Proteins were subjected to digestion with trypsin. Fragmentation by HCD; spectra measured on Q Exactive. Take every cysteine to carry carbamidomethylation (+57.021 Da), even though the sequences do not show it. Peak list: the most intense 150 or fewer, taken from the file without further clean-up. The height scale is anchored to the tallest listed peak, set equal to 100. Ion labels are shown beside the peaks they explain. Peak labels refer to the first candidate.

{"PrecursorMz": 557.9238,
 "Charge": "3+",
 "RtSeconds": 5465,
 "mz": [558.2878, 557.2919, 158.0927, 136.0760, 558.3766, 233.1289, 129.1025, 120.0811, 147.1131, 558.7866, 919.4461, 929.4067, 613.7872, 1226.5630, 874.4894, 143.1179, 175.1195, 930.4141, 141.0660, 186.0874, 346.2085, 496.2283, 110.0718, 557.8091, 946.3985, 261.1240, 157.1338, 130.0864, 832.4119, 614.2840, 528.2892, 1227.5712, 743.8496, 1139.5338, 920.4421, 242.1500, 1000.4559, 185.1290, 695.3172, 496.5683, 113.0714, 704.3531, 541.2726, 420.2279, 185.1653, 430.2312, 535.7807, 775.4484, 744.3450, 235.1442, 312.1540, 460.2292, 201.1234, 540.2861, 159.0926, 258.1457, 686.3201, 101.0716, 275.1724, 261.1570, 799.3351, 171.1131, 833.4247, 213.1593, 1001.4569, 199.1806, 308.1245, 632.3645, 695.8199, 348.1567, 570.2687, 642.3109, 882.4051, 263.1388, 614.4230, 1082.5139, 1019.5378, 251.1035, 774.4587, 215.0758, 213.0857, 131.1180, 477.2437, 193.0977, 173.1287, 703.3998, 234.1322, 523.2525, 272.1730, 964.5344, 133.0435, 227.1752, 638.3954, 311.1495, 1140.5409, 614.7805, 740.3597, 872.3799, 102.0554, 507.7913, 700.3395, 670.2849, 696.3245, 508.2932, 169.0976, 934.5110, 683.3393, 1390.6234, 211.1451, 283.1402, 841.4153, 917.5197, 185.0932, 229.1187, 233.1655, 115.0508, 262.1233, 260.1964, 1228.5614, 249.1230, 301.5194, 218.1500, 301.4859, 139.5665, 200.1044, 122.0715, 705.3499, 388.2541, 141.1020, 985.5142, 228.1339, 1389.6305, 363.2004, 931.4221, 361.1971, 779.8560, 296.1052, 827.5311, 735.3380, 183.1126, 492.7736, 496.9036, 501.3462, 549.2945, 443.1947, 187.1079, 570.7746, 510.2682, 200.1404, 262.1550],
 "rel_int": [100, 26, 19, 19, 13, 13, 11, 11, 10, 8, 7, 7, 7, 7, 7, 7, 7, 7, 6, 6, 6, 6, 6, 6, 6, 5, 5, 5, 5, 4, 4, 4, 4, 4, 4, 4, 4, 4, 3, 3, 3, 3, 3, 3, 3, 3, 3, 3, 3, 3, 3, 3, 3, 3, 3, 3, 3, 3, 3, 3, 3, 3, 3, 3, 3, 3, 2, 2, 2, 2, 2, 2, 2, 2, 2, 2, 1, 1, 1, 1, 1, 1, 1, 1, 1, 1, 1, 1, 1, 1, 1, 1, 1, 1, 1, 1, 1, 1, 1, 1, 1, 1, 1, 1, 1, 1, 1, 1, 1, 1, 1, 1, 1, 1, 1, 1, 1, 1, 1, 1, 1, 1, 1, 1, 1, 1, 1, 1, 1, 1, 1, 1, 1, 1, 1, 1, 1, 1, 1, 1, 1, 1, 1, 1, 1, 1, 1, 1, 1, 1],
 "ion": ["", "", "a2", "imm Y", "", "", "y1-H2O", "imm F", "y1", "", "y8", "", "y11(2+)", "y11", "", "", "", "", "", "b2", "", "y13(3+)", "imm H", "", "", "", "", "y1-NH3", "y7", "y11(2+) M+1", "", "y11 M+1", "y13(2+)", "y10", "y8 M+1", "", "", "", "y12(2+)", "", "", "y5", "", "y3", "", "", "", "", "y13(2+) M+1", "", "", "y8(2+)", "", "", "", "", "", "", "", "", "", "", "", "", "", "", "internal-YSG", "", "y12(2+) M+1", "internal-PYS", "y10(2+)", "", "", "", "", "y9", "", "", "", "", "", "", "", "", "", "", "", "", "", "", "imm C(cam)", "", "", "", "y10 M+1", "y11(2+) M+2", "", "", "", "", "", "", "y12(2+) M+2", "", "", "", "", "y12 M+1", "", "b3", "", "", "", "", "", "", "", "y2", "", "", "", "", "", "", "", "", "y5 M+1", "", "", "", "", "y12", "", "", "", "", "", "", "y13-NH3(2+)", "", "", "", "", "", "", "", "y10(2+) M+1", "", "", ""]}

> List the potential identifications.
NAPYSGYSGAFHCLK
P(correct): 0.99